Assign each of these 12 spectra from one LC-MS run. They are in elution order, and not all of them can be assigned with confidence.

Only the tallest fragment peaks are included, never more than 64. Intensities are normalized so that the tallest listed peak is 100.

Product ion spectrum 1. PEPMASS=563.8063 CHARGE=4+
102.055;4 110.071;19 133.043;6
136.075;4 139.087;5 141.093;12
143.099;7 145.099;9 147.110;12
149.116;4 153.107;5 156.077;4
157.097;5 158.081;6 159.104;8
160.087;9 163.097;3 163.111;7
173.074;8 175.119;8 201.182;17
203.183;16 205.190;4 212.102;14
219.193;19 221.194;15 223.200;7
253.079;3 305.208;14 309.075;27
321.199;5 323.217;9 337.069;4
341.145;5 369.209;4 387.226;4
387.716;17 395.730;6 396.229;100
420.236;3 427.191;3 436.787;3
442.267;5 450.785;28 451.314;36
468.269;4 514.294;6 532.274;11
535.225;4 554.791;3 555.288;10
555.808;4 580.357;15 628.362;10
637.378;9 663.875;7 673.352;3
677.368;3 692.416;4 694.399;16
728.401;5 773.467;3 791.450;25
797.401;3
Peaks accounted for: y1 at 451.314, y2 at 580.357, y3 at 637.378, y4 at 797.401, b1 at 468.269, b2²⁺ at 450.785, b6²⁺ at 628.362, b7²⁺ at 663.875, b8²⁺ at 728.401, E immonium at 102.055, C(cam) immonium at 133.043, Y immonium at 136.075, intact tag at 305.208
Assignment: (itraq8)-YK(itraq8)PGSNAEC(cam)GEK(itraq8)
ID confidence: almost certain
Molecular formula: C76[13C]21H158N25[15N]3O30S | Monoisotopic mass: 2251.2035 Da | Share of listed intensity explained: 22% | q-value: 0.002 | Measured neutral mass: 2251.196 Da

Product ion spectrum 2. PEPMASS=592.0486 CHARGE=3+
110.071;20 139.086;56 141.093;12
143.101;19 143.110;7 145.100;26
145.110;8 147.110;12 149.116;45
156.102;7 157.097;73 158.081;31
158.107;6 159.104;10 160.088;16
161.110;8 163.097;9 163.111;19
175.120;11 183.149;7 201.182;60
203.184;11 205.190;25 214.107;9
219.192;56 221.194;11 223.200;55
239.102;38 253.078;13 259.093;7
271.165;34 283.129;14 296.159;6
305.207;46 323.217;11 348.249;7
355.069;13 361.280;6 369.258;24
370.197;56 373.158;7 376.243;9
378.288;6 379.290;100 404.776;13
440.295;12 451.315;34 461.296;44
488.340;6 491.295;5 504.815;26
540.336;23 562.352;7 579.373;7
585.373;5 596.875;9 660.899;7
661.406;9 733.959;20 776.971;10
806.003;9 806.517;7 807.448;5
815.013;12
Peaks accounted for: y1 at 451.315, y2 at 579.373, b1²⁺ at 369.258, b2²⁺ at 404.776, b3²⁺ at 440.295, b4²⁺ at 504.815, b5²⁺ at 540.336, b6²⁺ at 596.875, b7²⁺ at 660.899, y2-NH3 at 562.352, b7²⁺ M+1 at 661.406
Assignment: (itraq8)-K(itraq8)AAEALQK(itraq8) with an M+3 precursor
ID confidence: highly likely
Molecular formula: C58[13C]21H139N20[15N]3O21 | Monoisotopic mass: 1770.1131 Da | Share of listed intensity explained: 13% | Measured neutral mass: 1773.124 Da (M+3 peak)

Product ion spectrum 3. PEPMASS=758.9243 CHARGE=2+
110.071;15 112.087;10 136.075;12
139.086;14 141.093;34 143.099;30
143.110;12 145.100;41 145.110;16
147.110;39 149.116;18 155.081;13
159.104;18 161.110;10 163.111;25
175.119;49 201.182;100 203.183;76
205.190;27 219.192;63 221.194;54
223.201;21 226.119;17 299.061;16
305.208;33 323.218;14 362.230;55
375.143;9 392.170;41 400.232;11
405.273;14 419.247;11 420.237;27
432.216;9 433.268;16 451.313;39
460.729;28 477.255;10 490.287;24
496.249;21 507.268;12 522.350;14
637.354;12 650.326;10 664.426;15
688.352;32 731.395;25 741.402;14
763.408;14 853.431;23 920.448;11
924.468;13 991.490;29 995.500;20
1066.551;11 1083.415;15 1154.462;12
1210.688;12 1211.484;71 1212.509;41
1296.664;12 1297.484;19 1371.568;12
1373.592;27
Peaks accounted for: y1 at 451.313, y2 at 522.350, y4 at 664.426, b1 at 362.230, b2 at 419.247, b3 at 490.287, b4 at 637.354, b6 at 853.431, b7 at 924.468, b8 at 995.500, b9 at 1066.551, intact tag at 305.208
Assignment: (itraq8)-GGAFTDAAAK(itraq8)
ID confidence: highly likely
Molecular formula: C53[13C]14H109N17[15N]2O20 | Monoisotopic mass: 1515.8507 Da | Share of listed intensity explained: 17% | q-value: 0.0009 | Measured neutral mass: 1515.834 Da

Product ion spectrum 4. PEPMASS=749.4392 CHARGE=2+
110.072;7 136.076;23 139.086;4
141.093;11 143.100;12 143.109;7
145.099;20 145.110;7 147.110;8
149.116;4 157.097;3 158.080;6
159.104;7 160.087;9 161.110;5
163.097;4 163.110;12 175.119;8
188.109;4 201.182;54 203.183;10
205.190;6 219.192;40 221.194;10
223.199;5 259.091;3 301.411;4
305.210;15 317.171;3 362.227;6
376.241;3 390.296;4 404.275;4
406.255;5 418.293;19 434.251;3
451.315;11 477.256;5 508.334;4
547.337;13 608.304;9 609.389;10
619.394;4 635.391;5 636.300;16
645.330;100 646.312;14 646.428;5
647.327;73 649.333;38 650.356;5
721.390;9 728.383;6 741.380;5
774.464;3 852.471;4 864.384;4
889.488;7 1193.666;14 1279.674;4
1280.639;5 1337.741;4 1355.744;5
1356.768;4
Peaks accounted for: y1 at 451.315, y2 at 508.334, y3 at 609.389, y5 at 852.471, b1 at 418.293, b2 at 547.337, b4 at 774.464, b5 at 889.488, a1 at 390.296, intact tag at 305.210
Assignment: (itraq8)-LEVQDTGK(itraq8)
ID confidence: highly likely
Molecular formula: C51[13C]14H112N16[15N]2O21 | Monoisotopic mass: 1496.8660 Da | Share of listed intensity explained: 12% | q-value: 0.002 | Measured neutral mass: 1496.864 Da

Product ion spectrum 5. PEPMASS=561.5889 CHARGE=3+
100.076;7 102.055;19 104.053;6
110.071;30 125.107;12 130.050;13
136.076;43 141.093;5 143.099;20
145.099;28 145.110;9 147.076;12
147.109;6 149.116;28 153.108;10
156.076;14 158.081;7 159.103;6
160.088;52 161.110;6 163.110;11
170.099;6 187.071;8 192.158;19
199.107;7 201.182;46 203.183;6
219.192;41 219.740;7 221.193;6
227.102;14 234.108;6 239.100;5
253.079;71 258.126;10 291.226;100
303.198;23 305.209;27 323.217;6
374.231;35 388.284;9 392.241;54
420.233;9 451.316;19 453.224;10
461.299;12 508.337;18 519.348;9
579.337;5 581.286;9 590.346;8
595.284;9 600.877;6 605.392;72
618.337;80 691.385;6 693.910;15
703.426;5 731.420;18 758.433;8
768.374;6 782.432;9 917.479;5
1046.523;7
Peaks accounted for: y1 at 147.076, y2 at 234.108, b1 at 420.233, b4 at 768.374, b5²⁺ at 453.224, b7²⁺ at 595.284, y1-NH3 at 130.050, a1 at 392.241, E immonium at 102.055, M immonium at 104.053, H immonium at 110.071, Y immonium at 136.076, intact tag at 305.209
Assignment: (itraq8)-DGQYHFHMESQ
ID confidence: about even
Measured neutral mass: 1681.745 Da

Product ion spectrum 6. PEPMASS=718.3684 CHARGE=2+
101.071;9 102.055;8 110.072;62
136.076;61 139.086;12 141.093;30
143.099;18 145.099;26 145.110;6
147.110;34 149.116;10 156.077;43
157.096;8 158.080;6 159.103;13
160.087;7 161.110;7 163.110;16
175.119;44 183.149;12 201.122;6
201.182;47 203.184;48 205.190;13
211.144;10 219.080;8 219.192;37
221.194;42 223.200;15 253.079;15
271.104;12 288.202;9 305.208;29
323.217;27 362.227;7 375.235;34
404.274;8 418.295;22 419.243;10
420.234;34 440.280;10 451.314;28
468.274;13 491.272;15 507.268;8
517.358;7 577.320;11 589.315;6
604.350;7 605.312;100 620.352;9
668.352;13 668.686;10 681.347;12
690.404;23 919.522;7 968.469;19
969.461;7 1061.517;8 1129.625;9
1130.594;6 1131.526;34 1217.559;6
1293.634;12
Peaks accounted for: y1 at 175.119, y2 at 288.202, y3 at 375.235, y8 at 968.469, b1 at 468.274, b6 at 1061.517, a1 at 440.280, E immonium at 102.055, Y immonium at 136.076
Assignment: (itraq8)-YSEYVDSLR
ID confidence: about even
Measured neutral mass: 1434.722 Da

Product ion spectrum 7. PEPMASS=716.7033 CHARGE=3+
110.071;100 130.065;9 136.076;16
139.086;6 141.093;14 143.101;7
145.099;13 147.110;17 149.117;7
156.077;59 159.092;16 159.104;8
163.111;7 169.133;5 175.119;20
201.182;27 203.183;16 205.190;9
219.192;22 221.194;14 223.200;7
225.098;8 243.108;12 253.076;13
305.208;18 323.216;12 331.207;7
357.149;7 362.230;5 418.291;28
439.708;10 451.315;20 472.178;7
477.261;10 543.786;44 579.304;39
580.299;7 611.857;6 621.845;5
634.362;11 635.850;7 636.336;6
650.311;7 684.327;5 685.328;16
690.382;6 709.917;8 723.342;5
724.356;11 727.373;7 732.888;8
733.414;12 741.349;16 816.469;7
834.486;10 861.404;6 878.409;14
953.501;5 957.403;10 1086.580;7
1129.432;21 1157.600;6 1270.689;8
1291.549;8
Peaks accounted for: y1 at 156.077, y2 at 243.108, y3 at 357.149, y4 at 472.178, y6 at 684.327, y7 at 741.349, y8 at 878.409, y8²⁺ at 439.708, b1 at 418.291, b3 at 634.362, b5 at 834.486, b7 at 1086.580, b7²⁺ at 543.786, b8 at 1157.600, b8²⁺ at 579.304, b9 at 1270.689, b9²⁺ at 635.850, b11²⁺ at 732.888, b15²⁺ at 953.501, y2-H2O at 225.098, y7-H2O at 723.342, b5-H2O at 816.469, H immonium at 110.071
Assignment: (itraq8)-ISEVTHDAIHGLVDNSH
ID confidence: almost certain
Molecular formula: C85[13C]7H146N27[15N]O31 | Monoisotopic mass: 2147.0914 Da | Share of listed intensity explained: 48% | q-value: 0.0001 | Measured neutral mass: 2147.088 Da

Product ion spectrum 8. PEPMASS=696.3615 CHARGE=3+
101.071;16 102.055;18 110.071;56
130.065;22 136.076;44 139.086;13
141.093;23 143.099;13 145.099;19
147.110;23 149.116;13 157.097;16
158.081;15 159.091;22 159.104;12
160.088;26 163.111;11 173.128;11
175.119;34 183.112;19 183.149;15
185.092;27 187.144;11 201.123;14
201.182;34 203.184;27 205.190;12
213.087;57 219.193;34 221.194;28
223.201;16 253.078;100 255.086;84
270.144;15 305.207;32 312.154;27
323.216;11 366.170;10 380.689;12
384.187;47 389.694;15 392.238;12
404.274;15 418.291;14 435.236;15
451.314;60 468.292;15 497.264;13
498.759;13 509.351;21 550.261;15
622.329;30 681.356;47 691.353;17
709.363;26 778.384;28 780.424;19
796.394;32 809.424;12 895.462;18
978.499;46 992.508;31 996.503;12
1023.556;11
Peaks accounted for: y3 at 384.187, y4 at 497.264, y6 at 681.356, y7 at 780.424, y9 at 992.508, b1 at 392.238, b3 at 622.329, b4 at 709.363, b5 at 796.394, b6 at 895.462, b7 at 996.503, b16²⁺ at 978.499, y3-H2O at 366.170, b4-H2O at 691.353, b5-H2O at 778.384, int(VPD) at 312.154, int(PSIH) at 435.236, int(PSIHD) at 550.261, E immonium at 102.055, H immonium at 110.071
Assignment: (itraq8)-STESSVTVPDVPSIHDL
ID confidence: almost certain
Molecular formula: C83[13C]7H147N22[15N]O33 | Monoisotopic mass: 2086.0737 Da | Share of listed intensity explained: 33% | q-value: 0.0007 | Measured neutral mass: 2086.063 Da

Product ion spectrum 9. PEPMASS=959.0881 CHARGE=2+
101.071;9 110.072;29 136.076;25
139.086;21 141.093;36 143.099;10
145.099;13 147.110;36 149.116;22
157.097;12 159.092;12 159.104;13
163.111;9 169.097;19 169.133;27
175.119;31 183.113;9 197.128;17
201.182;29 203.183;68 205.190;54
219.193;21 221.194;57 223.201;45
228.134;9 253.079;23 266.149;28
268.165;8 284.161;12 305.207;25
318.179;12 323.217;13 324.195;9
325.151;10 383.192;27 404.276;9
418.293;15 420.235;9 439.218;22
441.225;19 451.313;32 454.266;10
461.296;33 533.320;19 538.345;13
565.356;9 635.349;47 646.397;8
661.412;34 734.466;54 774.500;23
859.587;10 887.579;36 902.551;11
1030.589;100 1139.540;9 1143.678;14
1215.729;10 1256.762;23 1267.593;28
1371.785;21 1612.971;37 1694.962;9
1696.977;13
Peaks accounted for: y1 at 175.119, y10 at 1030.589, y11 at 1143.678, y12 at 1256.762, y13 at 1371.785, y14²⁺ at 902.551, b3 at 661.412, b4 at 774.500, b5 at 887.579, a5 at 859.587
Assignment: IK(itraq8)DLIPSGVLTSLTR
ID confidence: highly likely
Molecular formula: C79[13C]7H153N22[15N]O25 | Monoisotopic mass: 1916.1613 Da | Share of listed intensity explained: 21% | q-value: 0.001 | Measured neutral mass: 1916.162 Da

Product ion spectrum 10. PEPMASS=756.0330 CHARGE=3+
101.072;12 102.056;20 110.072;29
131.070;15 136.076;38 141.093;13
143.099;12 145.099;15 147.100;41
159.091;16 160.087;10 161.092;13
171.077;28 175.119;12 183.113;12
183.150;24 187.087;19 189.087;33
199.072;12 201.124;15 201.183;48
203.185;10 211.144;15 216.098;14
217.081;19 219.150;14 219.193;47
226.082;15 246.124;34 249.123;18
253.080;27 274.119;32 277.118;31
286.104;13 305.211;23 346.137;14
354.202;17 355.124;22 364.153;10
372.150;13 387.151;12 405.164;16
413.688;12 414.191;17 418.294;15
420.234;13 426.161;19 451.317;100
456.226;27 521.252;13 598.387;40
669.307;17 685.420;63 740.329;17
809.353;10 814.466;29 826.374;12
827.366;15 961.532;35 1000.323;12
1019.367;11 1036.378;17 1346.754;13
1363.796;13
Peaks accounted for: y1 at 451.317, y2 at 598.387, y3 at 685.420, y4 at 814.466, y5 at 961.532, b2 at 274.119, b9 at 1036.378, b9-NH3 at 1019.367, a2 at 246.124, int(FES-H2O) at 346.137, int(FES) at 364.153, E immonium at 102.056, W immonium at 159.091, intact tag at 305.211
Assignment: SWSNTDTDEVAVFESFK(itraq8)
ID confidence: highly likely
Molecular formula: C94[13C]7H148N23[15N]O35 | Monoisotopic mass: 2265.0744 Da | Share of listed intensity explained: 32% | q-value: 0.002 | Measured neutral mass: 2265.077 Da

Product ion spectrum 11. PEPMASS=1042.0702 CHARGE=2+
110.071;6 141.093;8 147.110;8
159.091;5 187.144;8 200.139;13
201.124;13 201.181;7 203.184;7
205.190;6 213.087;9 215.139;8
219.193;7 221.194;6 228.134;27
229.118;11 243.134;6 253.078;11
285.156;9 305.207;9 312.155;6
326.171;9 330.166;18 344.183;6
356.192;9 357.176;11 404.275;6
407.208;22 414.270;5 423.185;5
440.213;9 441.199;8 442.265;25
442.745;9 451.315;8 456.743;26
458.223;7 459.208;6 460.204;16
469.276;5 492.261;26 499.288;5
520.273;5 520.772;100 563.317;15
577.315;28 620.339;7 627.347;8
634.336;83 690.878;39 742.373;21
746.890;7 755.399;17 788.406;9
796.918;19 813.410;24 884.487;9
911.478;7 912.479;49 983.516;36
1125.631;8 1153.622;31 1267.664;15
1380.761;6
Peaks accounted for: b1 at 442.265, b2 at 499.288, b3 at 627.347, b4 at 742.373, b5 at 813.410, b6 at 912.479, b7 at 983.516, b8²⁺ at 520.772, b9 at 1153.622, b9²⁺ at 577.315, b10 at 1267.664, b10²⁺ at 634.336, b11²⁺ at 690.878, b12²⁺ at 755.399, b12-NH3²⁺ at 746.890, b13-H2O²⁺ at 796.918, a1 at 414.270, a6 at 884.487, a9 at 1125.631, int(TI-CO) at 187.144, int(IN-CO) at 200.139, int(ID-CO) at 201.124, int(TI) at 215.139, int(IN) at 228.134, int(ID) at 229.118, int(LE) at 243.134, int(GIN) at 285.156, int(TID-H2O) at 312.155, int(LET-H2O) at 326.171, int(TID) at 330.166, int(LET) at 344.183, int(AGIN) at 356.192, int(NLE) at 357.176, int(NLET) at 458.223, int(ETID) at 459.208, H immonium at 110.071
Assignment: (itraq8)-HGQDAVAGINLETIDIL
ID confidence: almost certain
Molecular formula: C84[13C]7H151N24[15N]O30 | Monoisotopic mass: 2082.1264 Da | Share of listed intensity explained: 72% | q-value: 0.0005 | Measured neutral mass: 2082.126 Da

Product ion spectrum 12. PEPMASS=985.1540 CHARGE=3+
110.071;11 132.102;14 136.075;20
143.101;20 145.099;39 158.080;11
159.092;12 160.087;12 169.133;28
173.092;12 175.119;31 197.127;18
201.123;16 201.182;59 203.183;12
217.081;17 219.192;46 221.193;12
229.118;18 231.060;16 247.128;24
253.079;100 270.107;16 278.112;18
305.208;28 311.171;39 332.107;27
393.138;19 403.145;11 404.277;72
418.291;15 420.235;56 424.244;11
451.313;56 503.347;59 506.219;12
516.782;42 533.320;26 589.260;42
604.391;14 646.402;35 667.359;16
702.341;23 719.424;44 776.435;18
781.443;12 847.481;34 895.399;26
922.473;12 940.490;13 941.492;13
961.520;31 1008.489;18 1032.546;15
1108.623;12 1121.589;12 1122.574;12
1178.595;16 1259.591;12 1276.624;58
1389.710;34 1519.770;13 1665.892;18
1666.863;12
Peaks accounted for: y1 at 132.102, y2 at 247.128, b1 at 404.277, b2 at 503.347, b3 at 604.391, b4 at 719.424, b5 at 776.435, b6 at 847.481, b7 at 961.520, b8 at 1032.546, b10 at 1276.624, b11 at 1389.710, y2-H2O at 229.118, b10-NH3 at 1259.591, int(PVN) at 311.171, int(TDD) at 332.107, int(NYD) at 393.138, int(ATDD) at 403.145, int(NYDL) at 506.219, int(PVNYD) at 589.260, int(PVNYDL) at 702.341, Y immonium at 136.075, intact tag at 305.208
Assignment: (itraq8)-VVTDGANAEDLPVNYDLLDTATDDL
ID confidence: almost certain
Molecular formula: C120[13C]7H201N30[15N]O49 | Monoisotopic mass: 2952.4395 Da | Share of listed intensity explained: 41% | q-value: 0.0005 | Measured neutral mass: 2952.440 Da

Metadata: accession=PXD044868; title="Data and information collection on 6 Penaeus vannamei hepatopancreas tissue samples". Sample origin: Penaeus vannamei. Recorded for this sample: material: hepatopancreas; treatment: white spot syndrome virus infection; time: 12 h post infection. The peptides come from proteins digested with trypsin. Recorded on Q Exactive HF.